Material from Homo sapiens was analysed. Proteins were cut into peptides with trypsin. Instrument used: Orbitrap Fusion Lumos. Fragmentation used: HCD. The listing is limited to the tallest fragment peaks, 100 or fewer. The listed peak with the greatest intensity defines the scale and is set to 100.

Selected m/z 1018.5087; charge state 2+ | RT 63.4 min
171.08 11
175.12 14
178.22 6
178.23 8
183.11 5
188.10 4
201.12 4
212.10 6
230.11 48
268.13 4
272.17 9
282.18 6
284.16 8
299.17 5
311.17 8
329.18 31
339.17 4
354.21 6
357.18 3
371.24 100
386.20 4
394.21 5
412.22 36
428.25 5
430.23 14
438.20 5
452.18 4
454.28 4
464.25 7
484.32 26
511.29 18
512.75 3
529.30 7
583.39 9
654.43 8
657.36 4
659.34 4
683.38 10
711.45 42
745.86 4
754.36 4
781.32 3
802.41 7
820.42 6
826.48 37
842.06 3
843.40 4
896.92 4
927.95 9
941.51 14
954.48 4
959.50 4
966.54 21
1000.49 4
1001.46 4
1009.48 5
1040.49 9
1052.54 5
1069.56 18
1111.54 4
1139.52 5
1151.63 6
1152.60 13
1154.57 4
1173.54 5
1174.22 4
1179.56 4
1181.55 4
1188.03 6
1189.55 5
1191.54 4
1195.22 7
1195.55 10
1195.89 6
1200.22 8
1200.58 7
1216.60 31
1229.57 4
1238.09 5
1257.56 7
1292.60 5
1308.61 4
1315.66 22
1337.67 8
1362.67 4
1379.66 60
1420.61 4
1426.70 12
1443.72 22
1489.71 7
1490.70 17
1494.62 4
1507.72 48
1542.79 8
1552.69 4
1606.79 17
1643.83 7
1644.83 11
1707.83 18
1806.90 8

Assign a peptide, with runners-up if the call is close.
  TQVTVQYM[+15.9949]QDN[+0.9840]GAVIPVR - 99%

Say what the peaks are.
y1 (175.12); internal VT-H2O (183.11); internal VT (201.12); b2-H2O (212.10); b2 (230.11); b3-H2O (311.17); b3 (329.18); y3-NH3 (354.21); y3 (371.24); b4-H2O (412.22); internal QVTV (428.25); b4 (430.23); y4 (484.32); b5-H2O (511.29); b5 (529.30); y5 (583.39); y6 (654.43); b6 (657.36); y7 (711.45); y13²⁺ (754.36); b7-H2O (802.41); b7 (820.42); y8 (826.48); y9 (941.51); y10-NH3 (1052.54); y10 (1069.56); y11-CH4SO (1152.60); y11 (1216.60); y12-CH4SO (1315.66); y12 (1379.66); y13-CH4SO (1443.72); y13-H2O (1489.71); y13-NH3 (1490.70); y13 (1507.72); y14-CH4SO (1542.79); b14 (1552.69); y14 (1606.79); y15-CH4SO (1643.83); y15-CH4SO M+1 (1644.83); y15 (1707.83); y16 (1806.90)

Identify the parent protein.
S-adenosylmethionine synthase isoform type-1 (MAT1A, Q00266), residues 182 to 199.

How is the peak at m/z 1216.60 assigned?
The peak at m/z 1216.60 is assigned to y11, which represents the last 11 residues (MQDNGAVIPVR), charge 1+.